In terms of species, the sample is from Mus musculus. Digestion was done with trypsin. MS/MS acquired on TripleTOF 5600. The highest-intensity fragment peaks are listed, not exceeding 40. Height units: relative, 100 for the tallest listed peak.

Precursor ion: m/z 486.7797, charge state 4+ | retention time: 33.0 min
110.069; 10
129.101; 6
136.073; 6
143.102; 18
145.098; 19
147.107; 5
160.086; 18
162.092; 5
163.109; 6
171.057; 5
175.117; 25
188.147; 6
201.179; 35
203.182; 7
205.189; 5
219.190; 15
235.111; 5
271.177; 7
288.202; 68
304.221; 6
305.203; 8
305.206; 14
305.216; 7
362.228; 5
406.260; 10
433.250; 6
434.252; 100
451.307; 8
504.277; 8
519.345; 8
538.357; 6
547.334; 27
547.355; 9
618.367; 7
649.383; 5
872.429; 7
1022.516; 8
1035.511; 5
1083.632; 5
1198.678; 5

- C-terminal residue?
  Arginine (R).

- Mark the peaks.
  m/z 175.117: y1 +R
m/z 288.202: y2 +L
m/z 504.277: y4 +TD
m/z 1083.632: y6 +FK[iTRAQ8plex]
m/z 1198.678: y7 +D
m/z 434.252: b1 +[iTRAQ8plex]-E
m/z 547.334: b2 +I
m/z 618.367: b3 +A
m/z 271.177: y2-NH3
m/z 406.260: a1
m/z 519.345: a2

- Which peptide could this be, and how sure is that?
  #1 [iTRAQ8plex]-EIAQDFK[iTRAQ8plex]TDLR (prob. 0.99)

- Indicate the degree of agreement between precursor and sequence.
  Referenced to the computed m/z of 486.7807, the error is -2.1 ppm.